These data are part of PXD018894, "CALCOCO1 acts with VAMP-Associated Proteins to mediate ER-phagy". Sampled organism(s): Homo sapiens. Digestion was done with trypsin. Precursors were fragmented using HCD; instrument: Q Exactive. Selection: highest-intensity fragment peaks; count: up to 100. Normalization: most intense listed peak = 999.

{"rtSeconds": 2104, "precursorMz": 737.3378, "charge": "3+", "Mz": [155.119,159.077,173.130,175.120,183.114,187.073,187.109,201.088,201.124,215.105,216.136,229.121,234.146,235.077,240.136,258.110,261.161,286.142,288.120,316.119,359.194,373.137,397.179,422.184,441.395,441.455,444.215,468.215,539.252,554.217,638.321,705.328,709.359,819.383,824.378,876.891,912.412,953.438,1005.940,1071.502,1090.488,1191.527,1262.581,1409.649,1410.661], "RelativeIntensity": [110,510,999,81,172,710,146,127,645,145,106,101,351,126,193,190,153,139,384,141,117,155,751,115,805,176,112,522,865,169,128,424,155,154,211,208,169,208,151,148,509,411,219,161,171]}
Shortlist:
- VTGEADVEFATHEDAVAAM[+31.9898]SK (90%)
Modified residues: dioxidation on M19; Chemical formula: C92H144N24O37S; Calculated mass: 2208.9845 Da; Precursor mass error: +3.2 ppm; Bonds covered: 16 of 20; Order taken from the database: V1-T2, G3-E4, V7-E8, S20-K21
Peak identities:
159.08	internal-TG
173.13	a2
183.11	b2-H2O
187.07	internal-GE
187.11	internal-DV-CO
201.09	internal-EA
201.12	b2
215.11	internal-DV
216.14	y2-H2O
229.12	internal-VE
234.15	y2
235.08	internal-AM[+31.9898]
240.14	b3-H2O
258.11	internal-GEA
286.14	internal-ADV
288.12	internal-TGE
373.14	internal-GEAD
397.18	y3
468.22	y4
539.25	y5
638.32	y6
705.33	y13^2
709.36	y7
819.38	y15^2
824.38	y8
876.89	y16^2
912.41	y17^2
953.44	y9
1090.49	y10
1191.53	y11
1262.58	y12
1409.65	y13
1410.66	y13 iso1